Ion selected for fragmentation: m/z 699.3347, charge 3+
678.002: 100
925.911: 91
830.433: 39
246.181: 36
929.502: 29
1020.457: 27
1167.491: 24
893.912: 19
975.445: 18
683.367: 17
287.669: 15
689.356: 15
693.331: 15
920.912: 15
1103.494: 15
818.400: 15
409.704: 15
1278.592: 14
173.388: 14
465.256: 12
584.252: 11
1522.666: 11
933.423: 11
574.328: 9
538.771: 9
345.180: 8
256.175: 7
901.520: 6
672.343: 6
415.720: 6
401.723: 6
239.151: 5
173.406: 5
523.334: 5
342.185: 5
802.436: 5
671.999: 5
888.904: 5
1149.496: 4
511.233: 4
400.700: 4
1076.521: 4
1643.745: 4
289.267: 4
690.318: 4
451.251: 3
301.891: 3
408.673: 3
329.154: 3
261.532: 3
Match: VRPVAC(cam)FVM(ox)SDEN(deam)GRDVK (firm)
Mods: carbamidomethylation on C6, oxidation on M9 and deamidation on N13
Molecular formula: C87H142N26O30S2
Calculated monoisotopic mass: 2094.9827 Da
Precursor error: -0.2 ppm
Explained intensity: 86%
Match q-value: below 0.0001
Neutral mass: 2094.982 Da
Order not fixed by the main ion series: V1-R2, P3-A5, G14-D16
Fragment matches:
239.151 b2-NH3
246.181 y2
256.175 b2
287.669 y5++
329.154 internal N(deam)GR
342.185 b6++
345.180 y6++
400.700 y7-H2O++
409.704 y7++
415.720 b7++
465.256 b8++
523.334 b5
538.771 b9++
574.328 y5
584.252 y10++
678.002 precursor-CH4SO+++
683.367 b6
689.356 y6
693.331 precursor-H2O+++
802.436 a7
818.400 y7
830.433 b7
920.912 y16++
925.911 b16++
929.502 b8
933.423 y8
975.445 b17++
1020.457 y9
1103.494 y10-CH4SO
1167.491 y10
1278.592 b11
1522.666 b13

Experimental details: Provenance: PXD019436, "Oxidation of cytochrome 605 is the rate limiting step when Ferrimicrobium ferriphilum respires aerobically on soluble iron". Sample species: Ferrimicrobium acidiphilum DSM 19497. Recorded for this sample: run type: fraction series; strain: DSM 19497; material: cells; fraction: basic reverse phase fraction 08. The protein sample was treated with trypsin for digestion. Instrument: Orbitrap Fusion (fragmentation by HCD).